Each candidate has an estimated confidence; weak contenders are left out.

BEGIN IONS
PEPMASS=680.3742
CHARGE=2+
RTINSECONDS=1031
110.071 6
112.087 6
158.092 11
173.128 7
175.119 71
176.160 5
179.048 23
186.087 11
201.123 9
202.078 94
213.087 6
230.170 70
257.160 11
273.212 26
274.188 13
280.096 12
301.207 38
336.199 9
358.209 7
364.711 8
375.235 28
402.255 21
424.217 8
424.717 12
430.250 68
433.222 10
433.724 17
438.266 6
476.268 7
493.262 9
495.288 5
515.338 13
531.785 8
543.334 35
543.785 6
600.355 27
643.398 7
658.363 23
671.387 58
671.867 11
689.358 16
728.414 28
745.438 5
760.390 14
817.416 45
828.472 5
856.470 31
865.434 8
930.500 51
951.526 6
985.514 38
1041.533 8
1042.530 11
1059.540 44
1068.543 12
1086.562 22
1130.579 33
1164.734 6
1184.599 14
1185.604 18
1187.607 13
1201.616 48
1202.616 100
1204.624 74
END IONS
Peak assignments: 112.087 = immonium R-NH3, 158.092 = y1-NH3, 173.128 = internal TV-CO, 175.119 = y1, 186.087 = internal GQ, 201.123 = internal TV, 230.170 = tag ion, 257.160 = y2-NH3, 273.212 = a1, 274.188 = y2, 301.207 = b1, 358.209 = y3-NH3, 375.235 = y3, 402.255 = a2, 430.250 = b2, 515.338 = a3, 543.334 = b3, 600.355 = b4, 643.398 = a5, 671.387 = b5, 671.867 = prec-NH3^2, 689.358 = y6, 728.414 = b6, 760.390 = y7, 817.416 = y8, 828.472 = a7, 856.470 = b7, 930.500 = y9, 985.514 = b8, 1041.533 = y10-H2O, 1059.540 = y10, 1068.543 = b9-H2O, 1086.562 = b9
Possible identities:
1. (+229.16)-AEIGAGQETVR	secure, 99%
Modifications: a TMT 6/10/11-plex tag on the N-terminus | Chemical formula: C54[13C]4H99N16[15N]O20 | Theoretical neutral mass: 1358.7357 Da | Share of listed intensity explained: 59% | Cleavages seen: 10 of 10 | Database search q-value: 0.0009 | Observed mass: 1358.734 Da | Residues the ladder does not order: none

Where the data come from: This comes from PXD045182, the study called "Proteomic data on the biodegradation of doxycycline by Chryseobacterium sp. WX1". The sample analysed here came from Chryseobacterium sp. P567. Conditions of this sample: strain: WX1; material: cells; time: 24 h; medium: doxycycline degradation medium. Proteins were cut into peptides with trypsin. Instrument: Orbitrap Exploris 480, HCD.